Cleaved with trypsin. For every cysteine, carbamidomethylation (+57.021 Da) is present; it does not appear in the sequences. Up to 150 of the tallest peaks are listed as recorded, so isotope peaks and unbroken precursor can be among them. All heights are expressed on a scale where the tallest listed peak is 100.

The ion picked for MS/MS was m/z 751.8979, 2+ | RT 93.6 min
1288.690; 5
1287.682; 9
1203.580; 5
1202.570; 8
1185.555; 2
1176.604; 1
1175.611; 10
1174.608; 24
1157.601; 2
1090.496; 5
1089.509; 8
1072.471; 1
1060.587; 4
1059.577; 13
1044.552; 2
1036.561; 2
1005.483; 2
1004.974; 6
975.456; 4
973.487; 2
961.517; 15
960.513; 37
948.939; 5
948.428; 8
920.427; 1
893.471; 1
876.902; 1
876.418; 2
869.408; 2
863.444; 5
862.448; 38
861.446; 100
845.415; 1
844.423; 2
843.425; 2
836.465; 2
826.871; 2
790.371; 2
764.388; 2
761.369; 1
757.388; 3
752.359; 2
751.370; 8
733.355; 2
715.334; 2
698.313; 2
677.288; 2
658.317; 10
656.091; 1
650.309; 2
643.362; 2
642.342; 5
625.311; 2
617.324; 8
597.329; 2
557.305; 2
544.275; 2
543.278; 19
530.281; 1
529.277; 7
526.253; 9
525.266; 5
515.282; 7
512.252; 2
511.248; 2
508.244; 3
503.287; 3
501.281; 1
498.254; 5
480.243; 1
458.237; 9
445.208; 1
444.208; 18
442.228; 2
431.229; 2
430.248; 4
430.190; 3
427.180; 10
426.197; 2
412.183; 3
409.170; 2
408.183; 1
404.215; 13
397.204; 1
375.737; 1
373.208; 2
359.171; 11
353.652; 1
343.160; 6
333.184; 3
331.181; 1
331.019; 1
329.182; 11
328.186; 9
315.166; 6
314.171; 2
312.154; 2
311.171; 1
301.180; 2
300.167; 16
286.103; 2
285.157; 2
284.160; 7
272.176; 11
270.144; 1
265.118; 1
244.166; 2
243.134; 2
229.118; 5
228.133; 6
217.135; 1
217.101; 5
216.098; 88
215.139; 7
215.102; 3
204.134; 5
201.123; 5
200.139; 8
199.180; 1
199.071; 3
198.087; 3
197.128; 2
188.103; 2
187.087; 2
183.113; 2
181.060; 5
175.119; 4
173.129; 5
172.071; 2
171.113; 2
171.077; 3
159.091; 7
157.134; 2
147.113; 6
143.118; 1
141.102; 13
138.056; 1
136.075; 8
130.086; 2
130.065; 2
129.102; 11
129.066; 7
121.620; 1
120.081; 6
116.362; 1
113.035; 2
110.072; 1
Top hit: TNIDVVPFNVAEGK, 0.99
Modified residues: none; Intensity explained: 69%; Bond coverage: 11 of 13; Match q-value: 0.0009; From protein: Cell adhesion molecule CEACAM7 (CEACAM7, Q14002); Location: 36-49; Taxon: Homo sapiens; Measured neutral mass: 1501.781 Da; Cleavage: one end was not made by the enzyme; Stretches of unproven order: T1-N2, A11-E12
Assigned peaks:
861.45  y8
216.10  b2
862.45  y8 isotope
960.51  y9
1174.61  y11
543.28  b5
444.21  b4
961.52  y9 isotope
1059.58  y10
404.22  y4
359.17  int PFN
129.10  y1-H2O
329.18  b3
427.18  b4-NH3
1175.61  y11 isotope
658.32  int PFNVAE
526.25  b5-NH3
328.19  int IDV
458.24  int VPFN
1287.68  y12
617.32  y6
200.14  int NI-CO
529.28  int PFNVA
515.28  a5
228.13  int NI
315.17  y3-H2O
120.08  Imm-F
343.16  int NID
147.11  y1
201.12  int ID-CO
204.13  y2
217.10  b2 isotope
1288.69  y12 isotope
525.27  b5-H2O
642.34  b6
863.44  y8 2nd isotope
229.12  int ID
1060.59  y10 isotope
503.29  y5
199.07  b2-NH3
198.09  b2-H2O
215.10  int DV
426.20  b4-H2O
188.10  a2
314.17  int DVV
764.39  y7
130.09  y1-NH3
442.23  int NIDV
312.15  b3-NH3
197.13  int VP
285.16  int NVA
171.11  int VA
431.23  y8²⁺
445.21  b4 isotope
143.12  int VA-CO
1176.60  y11 2nd isotope
530.28  int PFNVA isotope
311.17  b3-H2O